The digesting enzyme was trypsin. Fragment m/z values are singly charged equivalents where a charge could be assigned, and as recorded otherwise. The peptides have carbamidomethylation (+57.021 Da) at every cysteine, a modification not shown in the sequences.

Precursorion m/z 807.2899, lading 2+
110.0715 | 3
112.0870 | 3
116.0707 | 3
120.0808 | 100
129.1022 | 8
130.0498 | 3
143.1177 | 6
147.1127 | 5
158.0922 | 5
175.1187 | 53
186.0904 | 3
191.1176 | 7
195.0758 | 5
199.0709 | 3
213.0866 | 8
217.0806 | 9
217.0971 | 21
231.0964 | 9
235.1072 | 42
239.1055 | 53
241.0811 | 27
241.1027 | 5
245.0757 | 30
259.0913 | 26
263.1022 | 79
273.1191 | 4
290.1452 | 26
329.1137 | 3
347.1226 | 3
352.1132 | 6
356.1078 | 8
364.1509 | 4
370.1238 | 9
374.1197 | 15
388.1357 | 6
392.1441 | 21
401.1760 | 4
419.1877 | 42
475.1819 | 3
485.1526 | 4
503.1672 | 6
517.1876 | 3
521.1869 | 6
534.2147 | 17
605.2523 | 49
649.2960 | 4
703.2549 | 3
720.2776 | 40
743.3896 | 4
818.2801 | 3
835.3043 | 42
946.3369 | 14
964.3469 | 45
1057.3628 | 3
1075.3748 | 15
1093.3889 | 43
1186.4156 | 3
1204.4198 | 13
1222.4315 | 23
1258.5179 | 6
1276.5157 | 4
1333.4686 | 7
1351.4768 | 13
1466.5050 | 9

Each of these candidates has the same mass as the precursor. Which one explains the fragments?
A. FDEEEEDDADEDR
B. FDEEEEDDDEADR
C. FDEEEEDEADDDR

A, FDEEEEDDADEDR. b and y ions matched: 15 for A, 13 for B and 12 for C.

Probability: 99%
Peaks accounted for: immonium R-NH3 (112.0870) | immonium F (120.0808) | y1-NH3 (158.0922) | y1 (175.1187) | DE-CO internal (217.0806) | EE-CO internal (231.0964) | a2 (235.1072) | EE-H2O internal (241.0811) | DE internal (245.0757) | EE internal (259.0913) | b2 (263.1022) | y2-NH3 (273.1191) | y2 (290.1452) | DEE-H2O internal (356.1078) | a3 (364.1509) | EEE-H2O internal (370.1238) | DEE internal (374.1197) | EEE internal (388.1357) | b3 (392.1441) | y3-H2O (401.1760) | y3 (419.1877) | y4-NH3 (517.1876) | b4 (521.1869) | y4 (534.2147) | y5 (605.2523) | y6-NH3 (703.2549) | y6 (720.2776) | y7-NH3 (818.2801) | y7 (835.3043) | y8-H2O (946.3369) | y8 (964.3469) | y9-H2O (1075.3748) | y9 (1093.3889) | y10-H2O (1204.4198) | y10 (1222.4315) | y11-H2O (1333.4686) | y11 (1351.4768) | y12 (1466.5050)